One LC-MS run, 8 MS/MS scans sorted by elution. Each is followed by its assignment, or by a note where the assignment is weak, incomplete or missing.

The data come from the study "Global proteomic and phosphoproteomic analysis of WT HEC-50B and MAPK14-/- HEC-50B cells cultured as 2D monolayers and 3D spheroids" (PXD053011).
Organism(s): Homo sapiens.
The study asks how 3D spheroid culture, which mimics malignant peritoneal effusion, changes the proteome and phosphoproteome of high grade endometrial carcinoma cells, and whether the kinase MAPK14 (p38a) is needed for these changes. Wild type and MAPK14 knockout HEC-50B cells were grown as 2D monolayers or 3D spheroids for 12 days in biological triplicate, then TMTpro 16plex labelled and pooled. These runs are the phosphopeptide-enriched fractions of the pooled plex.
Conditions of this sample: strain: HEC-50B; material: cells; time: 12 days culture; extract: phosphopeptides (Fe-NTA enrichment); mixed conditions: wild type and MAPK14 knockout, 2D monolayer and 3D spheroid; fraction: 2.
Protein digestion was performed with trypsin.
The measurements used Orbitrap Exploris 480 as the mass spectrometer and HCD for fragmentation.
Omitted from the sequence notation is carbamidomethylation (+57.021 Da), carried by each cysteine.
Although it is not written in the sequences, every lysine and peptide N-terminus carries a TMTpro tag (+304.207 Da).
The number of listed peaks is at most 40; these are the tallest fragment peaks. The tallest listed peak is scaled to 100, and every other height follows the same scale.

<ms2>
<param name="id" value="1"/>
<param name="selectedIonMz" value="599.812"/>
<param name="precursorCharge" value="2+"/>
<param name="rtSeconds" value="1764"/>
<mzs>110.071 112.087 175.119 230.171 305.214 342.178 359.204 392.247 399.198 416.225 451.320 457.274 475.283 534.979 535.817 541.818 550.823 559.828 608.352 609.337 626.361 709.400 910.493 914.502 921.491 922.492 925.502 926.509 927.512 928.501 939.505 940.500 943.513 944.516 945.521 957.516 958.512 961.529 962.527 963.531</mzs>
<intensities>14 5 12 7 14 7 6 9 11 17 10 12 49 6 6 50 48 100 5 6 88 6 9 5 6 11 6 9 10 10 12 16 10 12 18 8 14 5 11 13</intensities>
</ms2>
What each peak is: 112.09 Imm-R-NH3; 175.12 y1; 305.21 whole tag; 342.18 y3-NH3; 359.20 y3; 392.25 b1; 399.20 y4-NH3; 416.23 y4; 475.28 b2-H3PO4; 550.82 precursor-H3PO4^2; 608.35 y6-H2O; 609.34 y6-NH3; 626.36 y6; 709.40 y7-H3PO4
Peptide: ST(+79.97)PIGPSR, very strong, 99%
Chemical formula: C42[13C]7H85N12[15N]2O18P | Intensity explained: 42% | Source protein: Zinc finger and BTB domain-containing protein 17 (ZBTB17, Q13105) | Order taken from the database: P3-I4, P6-S7

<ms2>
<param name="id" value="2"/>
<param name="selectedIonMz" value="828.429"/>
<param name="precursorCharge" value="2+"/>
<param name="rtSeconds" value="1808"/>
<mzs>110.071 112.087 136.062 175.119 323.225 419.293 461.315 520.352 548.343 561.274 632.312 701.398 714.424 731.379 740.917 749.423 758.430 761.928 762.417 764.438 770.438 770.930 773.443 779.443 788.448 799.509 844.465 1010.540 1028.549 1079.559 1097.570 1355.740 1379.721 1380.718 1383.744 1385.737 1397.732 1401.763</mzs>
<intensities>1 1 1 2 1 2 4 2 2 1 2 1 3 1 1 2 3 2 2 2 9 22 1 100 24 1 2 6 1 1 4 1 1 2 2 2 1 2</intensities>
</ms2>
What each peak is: 112.09 Imm-R-NH3; 175.12 y1; 461.32 b1; 561.27 y5; 632.31 y6; 714.42 b4-H3PO4; 731.38 y7; 779.44 precursor-H3PO4^2; 844.47 y8; 1010.54 y10-H2O; 1028.55 y10; 1097.57 y11-H3PO4
Peptide: RS(+79.97)PSIVASNQGR, moderate, 70%; alternatively RSPS(+79.97)IVASNQGR, very weak, 25%
Source protein: Actin filament-associated protein 1-like 1 (AFAP1L1, Q8TED9)

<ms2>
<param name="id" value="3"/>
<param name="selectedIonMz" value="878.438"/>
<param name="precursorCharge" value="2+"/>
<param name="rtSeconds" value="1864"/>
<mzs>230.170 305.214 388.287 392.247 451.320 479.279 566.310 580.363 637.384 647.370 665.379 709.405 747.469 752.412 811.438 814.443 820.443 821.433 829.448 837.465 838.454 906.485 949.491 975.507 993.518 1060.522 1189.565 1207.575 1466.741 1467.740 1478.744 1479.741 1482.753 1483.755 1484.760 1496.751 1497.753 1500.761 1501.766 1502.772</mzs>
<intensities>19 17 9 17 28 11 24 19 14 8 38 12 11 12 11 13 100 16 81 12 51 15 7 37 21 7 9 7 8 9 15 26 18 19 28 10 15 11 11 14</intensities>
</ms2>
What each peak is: 305.21 whole tag; 392.25 b1; 451.32 y1; 479.28 b2; 566.31 b3; 580.36 y2; 637.38 a4; 647.37 b4-H2O; 665.38 b4; 709.41 y3; 752.41 b5; 820.44 y4-NH3; 821.43 b6-H3PO4; 829.45 precursor-H3PO4^2; 837.47 y4; 906.49 y5-H3PO4; 949.49 b7-H3PO4; 993.52 y6-H3PO4; 1207.58 b9-H3PO4
Peptide: SSSVSS(+79.97)QEEK, very strong, 99%
Chemical formula: C57[13C]14H121N14[15N]4O30P | Intensity explained: 57% | Source protein: Tuberin (TSC2, P49815) | Order taken from the database: none

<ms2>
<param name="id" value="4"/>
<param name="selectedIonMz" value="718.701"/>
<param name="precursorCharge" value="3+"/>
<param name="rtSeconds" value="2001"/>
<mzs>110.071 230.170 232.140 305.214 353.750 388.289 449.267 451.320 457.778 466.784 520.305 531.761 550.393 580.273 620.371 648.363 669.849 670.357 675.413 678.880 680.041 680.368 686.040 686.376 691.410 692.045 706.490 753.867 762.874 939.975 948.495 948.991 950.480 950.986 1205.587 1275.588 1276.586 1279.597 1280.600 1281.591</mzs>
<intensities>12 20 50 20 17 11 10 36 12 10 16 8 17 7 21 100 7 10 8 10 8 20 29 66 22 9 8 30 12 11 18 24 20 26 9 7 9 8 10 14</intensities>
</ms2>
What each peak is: 305.21 whole tag; 451.32 y1; 457.78 b5-H2O^2; 466.78 b5^2; 531.76 y6^2; 550.39 y2; 686.04 precursor-H3PO4^3; 686.38 precursor-H3PO4^3+i; 753.87 b10-H3PO4^2
Peptide: RRLSDCES(+79.97)TDVK, very weak, 35%; alternatively RRLSDCEST(+79.97)DVK, very weak, 30%; alternatively RRLS(+79.97)DCESTDVK, very weak, 20%
Source protein: Probable helicase senataxin (SETX, Q7Z333)

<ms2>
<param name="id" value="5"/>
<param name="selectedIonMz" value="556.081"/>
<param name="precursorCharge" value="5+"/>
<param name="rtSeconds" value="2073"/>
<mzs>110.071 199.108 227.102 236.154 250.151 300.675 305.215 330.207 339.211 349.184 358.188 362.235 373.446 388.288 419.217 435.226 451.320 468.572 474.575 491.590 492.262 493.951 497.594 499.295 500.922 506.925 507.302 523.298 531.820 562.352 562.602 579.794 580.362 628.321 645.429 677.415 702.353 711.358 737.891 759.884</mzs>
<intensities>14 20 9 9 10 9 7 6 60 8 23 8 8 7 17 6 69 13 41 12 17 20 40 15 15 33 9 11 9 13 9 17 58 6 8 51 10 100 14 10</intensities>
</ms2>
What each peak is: 110.07 Imm-H; 199.11 internal PT; 227.10 internal PE; 250.15 b2^2; 300.68 b3^2; 305.22 whole tag; 330.21 y3-H2O^2; 339.21 y3^2; 349.18 b4-H2O^2; 358.19 b4^2; 362.24 b1; 419.22 b9^3; 451.32 y1; 499.30 b2; 523.30 y7-H2O^2; 562.35 y2-H2O; 579.79 b8^2; 580.36 y2; 628.32 b9^2; 677.42 y3; 711.36 b11-H3PO4^2; 759.88 b12-H3PO4^2
Peptide: GHTDTEGRPPS(+79.97)PPPTSTPEK, strong, 95%
Chemical formula: C104[13C]14H189N28[15N]4O42P | Intensity explained: 66% | Source protein: Heat shock factor protein 1 (HSF1, Q00613) | Order taken from the database: T5-R8, P10-T17

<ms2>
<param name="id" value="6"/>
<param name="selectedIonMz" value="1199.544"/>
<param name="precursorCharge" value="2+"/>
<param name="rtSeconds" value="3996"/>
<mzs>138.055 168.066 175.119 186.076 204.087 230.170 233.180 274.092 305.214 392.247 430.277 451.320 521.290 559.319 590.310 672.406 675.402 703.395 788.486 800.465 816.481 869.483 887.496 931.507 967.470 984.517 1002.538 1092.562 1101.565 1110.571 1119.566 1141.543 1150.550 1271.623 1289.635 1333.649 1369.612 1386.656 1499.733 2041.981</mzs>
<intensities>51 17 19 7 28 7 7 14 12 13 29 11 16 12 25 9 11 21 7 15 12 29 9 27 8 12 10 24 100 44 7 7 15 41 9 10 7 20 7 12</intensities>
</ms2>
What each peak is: 175.12 y1; 305.21 whole tag; 392.25 b1; 430.28 y4; 521.29 b2; 559.32 y5; 590.31 b3-H3PO4; 672.41 y6; 703.40 b4-H3PO4; 800.47 y7; 816.48 b5-H3PO4; 869.48 y8-H3PO4; 931.51 b6-H3PO4; 967.47 y8; 984.52 y9-H3PO4; 1002.54 b7-H3PO4; 1150.55 precursor-H3PO4^2; 1271.62 y12-H3PO4; 1333.65 b10-H3PO4; 1369.61 y12; 1386.66 y13-H3PO4; 1499.73 y14-H3PO4
Peptide: SES(+79.97)LIDASEDS(+79.97)QLEAAIR, very strong, 99%
Chemical formula: C87[13C]7H159N23[15N]2O43P2 | Intensity explained: 50% | Source protein: UBX domain-containing protein 7 (UBXN7, O94888) | Order taken from the database: S3-D6, A7-D10, A15-I17

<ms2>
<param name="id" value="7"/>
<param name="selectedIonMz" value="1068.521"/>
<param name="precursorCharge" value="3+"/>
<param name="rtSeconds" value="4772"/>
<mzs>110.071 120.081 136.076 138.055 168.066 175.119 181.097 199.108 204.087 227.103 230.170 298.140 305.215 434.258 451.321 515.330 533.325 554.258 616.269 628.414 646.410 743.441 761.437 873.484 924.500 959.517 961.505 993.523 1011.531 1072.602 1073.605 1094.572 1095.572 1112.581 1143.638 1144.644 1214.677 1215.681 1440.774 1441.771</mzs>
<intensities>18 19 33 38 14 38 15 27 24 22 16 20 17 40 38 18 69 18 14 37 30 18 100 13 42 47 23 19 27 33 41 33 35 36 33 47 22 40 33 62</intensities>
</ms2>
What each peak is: 136.08 Imm-Y; 175.12 y1; 181.10 internal TP-H2O; 199.11 internal TP; 227.10 internal PE; 298.14 internal PEA; 305.22 whole tag; 434.26 b1; 515.33 y4; 533.33 b2; 628.41 y5; 646.41 b3; 743.44 y6; 761.44 b4; 924.50 b5; 959.52 y8; 993.52 b6-H2O; 1011.53 b6; 1072.60 y9; 1073.61 y9+i; 1094.57 b7-H2O; 1095.57 b7-H2O+i; 1112.58 b7; 1143.64 y10; 1214.68 y11; 1440.77 y13
Peptide: EVLDYSTPTTNGT(+79.97)PEAALSEDINLIR, weak, 55%; alternatively EVLDYSTPTT(+79.97)NGTPEAALSEDINLIR, very weak, 15%; alternatively EVLDYSTPT(+79.97)TNGTPEAALSEDINLIR, very weak, 15%
Source protein: Signal recognition particle receptor subunit alpha (SRPRA, P08240)

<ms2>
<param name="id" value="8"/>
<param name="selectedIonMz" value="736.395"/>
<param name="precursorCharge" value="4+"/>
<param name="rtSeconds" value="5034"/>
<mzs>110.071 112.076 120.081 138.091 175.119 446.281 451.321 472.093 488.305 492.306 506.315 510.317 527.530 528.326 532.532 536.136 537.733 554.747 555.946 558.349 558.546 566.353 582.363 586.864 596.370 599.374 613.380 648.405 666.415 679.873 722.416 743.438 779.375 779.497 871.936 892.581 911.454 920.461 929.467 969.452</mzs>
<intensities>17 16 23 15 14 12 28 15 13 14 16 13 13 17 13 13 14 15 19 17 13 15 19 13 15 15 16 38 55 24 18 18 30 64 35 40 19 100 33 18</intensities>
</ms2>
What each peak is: 120.08 Imm-F; 175.12 y1; 648.41 b3-H2O; 666.42 b3; 779.38 y7; 779.50 b4; 871.94 y18-H3PO4^2; 892.58 b5; 920.46 y19-H3PO4^2; 969.45 y19^2
Peptide: FITLLLPGGAQTAVRPGS(+79.97)PSTSTMR, moderate, 80%; alternatively FITLLLPGGAQT(+79.97)AVRPGSPSTSTMR, very weak, 5%
Source protein: Transformation/transcription domain-associated protein (TRRAP, Q9Y4A5)